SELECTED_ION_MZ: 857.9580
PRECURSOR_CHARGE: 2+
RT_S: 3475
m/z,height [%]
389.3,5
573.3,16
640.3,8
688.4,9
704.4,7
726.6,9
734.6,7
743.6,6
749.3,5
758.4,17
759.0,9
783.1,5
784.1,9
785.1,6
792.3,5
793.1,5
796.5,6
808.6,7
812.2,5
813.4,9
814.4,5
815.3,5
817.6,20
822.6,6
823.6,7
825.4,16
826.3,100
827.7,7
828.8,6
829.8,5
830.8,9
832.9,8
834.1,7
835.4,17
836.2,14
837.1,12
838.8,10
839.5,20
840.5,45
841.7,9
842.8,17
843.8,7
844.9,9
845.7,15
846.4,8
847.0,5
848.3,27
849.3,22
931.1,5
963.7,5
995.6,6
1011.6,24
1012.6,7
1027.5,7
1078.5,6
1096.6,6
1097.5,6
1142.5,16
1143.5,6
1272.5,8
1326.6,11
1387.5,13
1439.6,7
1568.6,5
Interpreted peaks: y3 at 389.3 | y5 at 573.3 | y6 at 688.4 | y9 at 1011.6 | y13^2+ at 758.4 | y14^2+ at 822.6 | b6 at 704.4 | b9 at 1027.5 | b10 at 1142.5 | b12 at 1326.6 | b13 at 1439.6 | b14 at 1568.6 | y14-H2O^2+ at 813.4 | y9 isotope at 1012.6 | b10 isotope at 1143.5
Best match: AQKDNM(ox)PLLDAIIEK
Certainty: confident
Other candidates: n/a
PTMs: oxidation on M6
Formula: C74H127N19O25S
Theoretical neutral mass: 1713.8971 Da
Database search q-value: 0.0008
Residues the ladder does not order: K3-M6, P7-L9, A11-I12

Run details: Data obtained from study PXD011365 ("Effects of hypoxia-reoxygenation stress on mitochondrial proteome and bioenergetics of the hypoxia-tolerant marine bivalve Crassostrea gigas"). The biological material was derived from Magallana gigas. Sample conditions: material: gill mitochondria. The digestion used trypsin. Fragmentation by CID. Expect fragment mass errors of up to 0.5 m/z.